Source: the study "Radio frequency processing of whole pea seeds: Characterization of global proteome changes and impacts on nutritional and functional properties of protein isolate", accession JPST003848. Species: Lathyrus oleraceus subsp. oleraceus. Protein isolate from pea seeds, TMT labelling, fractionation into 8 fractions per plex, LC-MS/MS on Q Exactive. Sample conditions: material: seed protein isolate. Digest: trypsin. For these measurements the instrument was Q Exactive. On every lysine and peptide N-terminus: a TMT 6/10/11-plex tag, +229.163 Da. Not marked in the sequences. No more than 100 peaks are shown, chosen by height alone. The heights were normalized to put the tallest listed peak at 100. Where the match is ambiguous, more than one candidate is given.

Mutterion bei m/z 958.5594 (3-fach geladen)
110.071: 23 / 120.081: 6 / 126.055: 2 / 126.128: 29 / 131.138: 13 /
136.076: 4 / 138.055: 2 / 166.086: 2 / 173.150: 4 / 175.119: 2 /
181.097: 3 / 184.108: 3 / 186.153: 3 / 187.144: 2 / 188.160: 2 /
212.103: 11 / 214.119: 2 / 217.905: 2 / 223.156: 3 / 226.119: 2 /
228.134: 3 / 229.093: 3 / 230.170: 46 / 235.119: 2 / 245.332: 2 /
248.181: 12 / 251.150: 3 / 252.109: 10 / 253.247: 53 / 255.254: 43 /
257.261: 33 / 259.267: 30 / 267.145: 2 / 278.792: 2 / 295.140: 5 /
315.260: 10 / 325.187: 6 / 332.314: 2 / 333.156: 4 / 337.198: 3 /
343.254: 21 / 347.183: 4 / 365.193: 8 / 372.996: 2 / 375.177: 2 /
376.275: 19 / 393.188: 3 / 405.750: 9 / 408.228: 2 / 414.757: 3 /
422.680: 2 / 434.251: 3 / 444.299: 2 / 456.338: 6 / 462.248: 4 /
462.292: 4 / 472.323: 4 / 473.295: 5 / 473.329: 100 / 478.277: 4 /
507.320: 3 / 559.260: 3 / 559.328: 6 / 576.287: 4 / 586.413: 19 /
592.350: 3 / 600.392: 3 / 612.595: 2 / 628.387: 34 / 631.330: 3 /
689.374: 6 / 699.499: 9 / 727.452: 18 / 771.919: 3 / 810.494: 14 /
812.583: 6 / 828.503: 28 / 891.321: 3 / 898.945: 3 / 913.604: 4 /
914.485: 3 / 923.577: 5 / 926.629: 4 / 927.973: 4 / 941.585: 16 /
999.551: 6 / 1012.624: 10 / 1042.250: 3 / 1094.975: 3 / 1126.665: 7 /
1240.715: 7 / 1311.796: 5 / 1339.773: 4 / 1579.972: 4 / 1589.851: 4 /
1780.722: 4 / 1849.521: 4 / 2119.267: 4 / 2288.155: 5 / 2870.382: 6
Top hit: LLGDVTIANGGVM[Oxidation]PNIHNLLLPK (0.99)
Molecular formula: C124[13C]8H223N31[15N]2O35S | Theoretical neutral mass: 2872.6614 Da | Mass error: -1.8 ppm | Share of listed intensity explained: 59% | Bonds covered: 16 of 22 | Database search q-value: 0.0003 | Neutral mass: 2872.656 Da
Fragment annotation: imm H (110.071) | reporter ion (126.128) | reporter ion (131.138) | int. PN-CO (184.108) | int. PN (212.103) | int. GGV (214.119) | int. IH-CO (223.156) | int. NI (228.134) | int. NGG (229.093) | cleaved tag (230.170) | int. IH (251.150) | int. HN (252.109) | a(1) (315.260) | int. PNI (325.187) | b(1) (343.254) | int. NIH (365.193) | y(1) (376.275) | b(2) (456.338) | int. PNIH (462.248) | y(2) (473.329) | int. IHNL (478.277) | int. PNIHN (576.287) | y(3) (586.413) | a(4) (600.392) | b(4) (628.387) | int. PNIHNL (689.374) | y(4) (699.499) | b(5) (727.452) | b(6)-H2O (810.494) | y(5) (812.583) | b(6) (828.503) | b(7)-H2O (923.577) | y(6) (926.629) | b(7) (941.585) | b(8) (1012.624) | b(9) (1126.665) | b(11) (1240.715) | b(12) (1339.773)